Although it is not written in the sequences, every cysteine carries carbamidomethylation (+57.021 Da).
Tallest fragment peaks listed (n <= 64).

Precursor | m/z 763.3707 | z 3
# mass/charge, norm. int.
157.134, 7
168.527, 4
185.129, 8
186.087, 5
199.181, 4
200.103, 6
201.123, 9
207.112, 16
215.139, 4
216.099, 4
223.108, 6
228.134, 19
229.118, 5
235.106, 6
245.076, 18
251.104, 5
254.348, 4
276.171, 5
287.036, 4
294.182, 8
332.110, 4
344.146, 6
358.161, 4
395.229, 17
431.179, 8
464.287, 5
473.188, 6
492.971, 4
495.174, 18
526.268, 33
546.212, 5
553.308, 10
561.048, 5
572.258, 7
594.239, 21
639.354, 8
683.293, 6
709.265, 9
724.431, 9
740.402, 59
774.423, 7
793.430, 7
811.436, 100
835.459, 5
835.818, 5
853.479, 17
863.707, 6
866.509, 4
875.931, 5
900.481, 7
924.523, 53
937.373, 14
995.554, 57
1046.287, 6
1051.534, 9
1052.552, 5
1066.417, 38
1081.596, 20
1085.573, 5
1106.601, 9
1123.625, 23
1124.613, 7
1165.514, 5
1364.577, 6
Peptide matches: {"YSEDVDIDEVQALATLMTFK": "confident"}
PTMs: none
Chemical formula: C101H158N22O36S
Calculated monoisotopic mass: 2287.0930 Da
Explained intensity: 75%
Cleavages seen: 15 of 19
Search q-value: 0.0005
Protein: Glutamate dehydrogenase (NEMVEDRAFT_v1g243194, A7S6F3)
Residues: 135-154
Assignments:
* 294.182 = y2 +FK
* 395.229 = y3 +T
* 526.268 = y4 +M
* 639.354 = y5 +L
* 740.402 = y6 +T
* 811.436 = y7 +A
* 924.523 = y8 +L
* 995.554 = y9 +A
* 1123.625 = y10 +Q
* 251.104 = b2 +YS
* 495.174 = b4 +ED
* 594.239 = b5 +V
* 709.265 = b6 +D
* 937.373 = b8 +ID
* 1066.417 = b9 +E
* 1364.577 = b12 +VQA
* 276.171 = y2-18
* 793.430 = y7-18
* 1106.601 = y10-17
* 553.308 = y10-18^2
* 223.108 = a2
* 157.134 = internal-AL-28
* 185.129 = internal-AL
* 200.103 = internal-QA
* 201.123 = internal-DI-28
* 215.139 = internal-TL
* 228.134 = internal-VQ
* 229.118 = internal-DI
* 245.076 = internal-ED
* 332.110 = internal-SED
* 344.146 = internal-EDV
* 358.161 = internal-IDE
* 431.179 = internal-SEDV
* 473.188 = internal-DIDE

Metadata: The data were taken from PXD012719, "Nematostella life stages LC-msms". The specimen is from Nematostella vectensis. The enzyme used for digestion was trypsin. Acquisition instrument: Q Exactive. Note that fragments of known charge are reported as if singly charged.